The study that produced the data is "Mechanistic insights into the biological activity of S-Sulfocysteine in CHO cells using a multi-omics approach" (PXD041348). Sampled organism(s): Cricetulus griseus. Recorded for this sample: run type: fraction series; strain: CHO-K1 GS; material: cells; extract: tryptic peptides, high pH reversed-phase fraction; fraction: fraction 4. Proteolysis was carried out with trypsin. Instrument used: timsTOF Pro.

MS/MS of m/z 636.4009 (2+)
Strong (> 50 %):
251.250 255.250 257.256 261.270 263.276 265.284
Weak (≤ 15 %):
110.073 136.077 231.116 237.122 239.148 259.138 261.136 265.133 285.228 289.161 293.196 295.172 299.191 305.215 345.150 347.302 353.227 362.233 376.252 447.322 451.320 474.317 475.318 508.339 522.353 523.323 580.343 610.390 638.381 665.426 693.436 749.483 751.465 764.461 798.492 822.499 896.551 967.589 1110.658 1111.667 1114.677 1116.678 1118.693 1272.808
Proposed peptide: [TMTpro]-AFGLAGK[TMTpro], probability 0.90
Calculated monoisotopic mass: 1270.7895 Da
Matched intensity: 4%
Backbone bonds with an ion: 6 of 6
Order not fixed by the main ion series: none
Annotation:
580.34	b3
451.32	y1
376.25	b1
693.44	b4
764.46	b5
508.34	y2
749.48	y5
896.55	y6
665.43	a4
523.32	b2
305.22	intact tag